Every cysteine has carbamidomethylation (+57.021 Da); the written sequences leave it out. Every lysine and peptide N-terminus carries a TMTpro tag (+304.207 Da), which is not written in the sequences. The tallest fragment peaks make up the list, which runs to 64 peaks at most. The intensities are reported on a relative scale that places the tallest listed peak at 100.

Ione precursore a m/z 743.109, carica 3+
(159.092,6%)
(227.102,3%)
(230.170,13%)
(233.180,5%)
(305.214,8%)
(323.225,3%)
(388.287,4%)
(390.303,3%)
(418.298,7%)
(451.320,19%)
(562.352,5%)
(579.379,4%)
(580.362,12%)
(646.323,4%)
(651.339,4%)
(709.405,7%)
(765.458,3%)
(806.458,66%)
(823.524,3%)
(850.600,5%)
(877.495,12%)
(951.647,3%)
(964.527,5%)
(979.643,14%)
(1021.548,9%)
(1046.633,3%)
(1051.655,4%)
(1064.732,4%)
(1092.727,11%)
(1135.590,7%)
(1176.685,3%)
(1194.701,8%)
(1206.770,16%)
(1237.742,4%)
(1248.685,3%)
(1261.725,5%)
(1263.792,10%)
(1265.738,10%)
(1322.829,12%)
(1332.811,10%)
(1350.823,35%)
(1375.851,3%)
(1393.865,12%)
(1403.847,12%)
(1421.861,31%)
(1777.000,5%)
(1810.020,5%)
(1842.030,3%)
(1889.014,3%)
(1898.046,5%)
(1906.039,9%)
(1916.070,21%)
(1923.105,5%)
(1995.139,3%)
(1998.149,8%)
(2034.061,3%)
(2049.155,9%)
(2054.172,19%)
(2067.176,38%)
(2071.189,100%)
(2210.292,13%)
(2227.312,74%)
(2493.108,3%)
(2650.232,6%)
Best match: LKELNGSAPEEK
Conf.: 99%
Formula: C80[13C]21H170N18[15N]6O30
Monoisotopic mass: 2226.3041 Da
Share of listed intensity explained: 56%
Bonds covered: 11 of 11
Protein match: Phospholipase A-2-activating protein (Plaa, P54319)
Precursor neutral mass: 2226.305 Da
Labelled peaks:
227.102,int. PE
305.214,whole tag
390.303,a1
418.298,b1
451.320,y1
562.352,y2-18
580.362,y2
709.405,y3
806.458,y4
850.600,b2
877.495,y5
951.647,a3
964.527,y6
979.643,b3
1021.548,y7
1064.732,a4
1092.727,b4
1135.590,y8
1206.770,b5
1248.685,y9
1263.792,b6
1322.829,a7
1332.811,b7-18
1350.823,b7
1393.865,a8
1403.847,b8-18
1421.861,b8
1777.000,b11
1810.020,y11
2227.312,p

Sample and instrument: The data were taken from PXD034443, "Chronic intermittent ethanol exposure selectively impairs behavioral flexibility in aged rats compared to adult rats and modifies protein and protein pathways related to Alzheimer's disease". This one is from Rattus norvegicus. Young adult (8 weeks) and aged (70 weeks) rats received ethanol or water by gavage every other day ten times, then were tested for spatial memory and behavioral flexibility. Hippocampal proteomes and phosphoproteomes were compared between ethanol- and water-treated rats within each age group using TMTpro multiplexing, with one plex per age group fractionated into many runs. Experimental condition: material: hippocampus; time: young adult (8 weeks old at start); tmt mix: ethanol gavage and water gavage rats; fraction: 7. Peptides were generated by digestion with trypsin. Instrument for these spectra: Q Exactive HF.